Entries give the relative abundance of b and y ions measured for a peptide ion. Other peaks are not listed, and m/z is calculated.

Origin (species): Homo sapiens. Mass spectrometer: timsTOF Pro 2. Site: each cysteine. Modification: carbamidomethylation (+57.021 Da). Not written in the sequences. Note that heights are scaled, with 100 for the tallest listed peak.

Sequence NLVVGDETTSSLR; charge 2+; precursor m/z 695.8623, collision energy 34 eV
228.134 82 b2+
327.203 100 b3+
375.235 94 y3+
426.271 49 b4+
462.267 48 y4+
563.315 69 y5+
598.320 78 b6+
664.362 83 y6+
727.362 73 b7+
793.405 83 y7+
908.432 87 y8+
965.453 88 y9+
1016.490 9 b10+
1064.522 82 y10+
1163.590 71 y11+

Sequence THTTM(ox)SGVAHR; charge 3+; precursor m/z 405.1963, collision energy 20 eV
239.114 50 b2+
270.156 64 y5++
312.178 20 y2+
313.672 67 y6++
383.215 100 y3+
387.190 33 y7++
441.209 27 b4+
482.283 51 y4+
488.237 82 y9++
539.305 75 y5+
588.245 47 b5+
626.337 83 y6+
732.298 59 b7+
773.372 63 y7+
831.367 22 b8+

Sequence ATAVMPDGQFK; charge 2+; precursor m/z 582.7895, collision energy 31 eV
294.181 93 y2+
343.198 94 b4+
474.238 43 b5+
479.261 40 y4+
594.288 79 y5+
691.341 97 y6+
822.381 100 y7+
921.450 97 y8+
992.487 44 y9+

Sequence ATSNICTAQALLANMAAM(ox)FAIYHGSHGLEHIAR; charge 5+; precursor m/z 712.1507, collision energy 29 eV
487.251 90 b5+
538.783 68 y10++
647.282 24 b6+
738.426 78 y6+
745.387 88 y13++
748.329 100 b7+
795.447 70 y7+
819.367 72 b8+
854.439 68 y15++
927.957 80 y16++
947.425 49 b9+
963.476 82 y17++
998.994 89 y18++
1018.462 62 b10+
1019.538 33 y9+
1064.514 35 y19++
1076.560 36 y10+
1131.546 14 b11+
1315.667 41 b13+

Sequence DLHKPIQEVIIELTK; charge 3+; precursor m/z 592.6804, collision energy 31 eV
361.245 67 y3+
416.737 75 b7++
481.259 100 b8++
490.287 52 y4+
494.272 53 b4+
587.335 53 b10++
603.371 77 y5+
643.877 73 b11++
704.409 29 b6+
705.932 65 y12++
716.455 49 y6+
774.461 88 y13++
815.524 39 y7+
944.566 79 y8+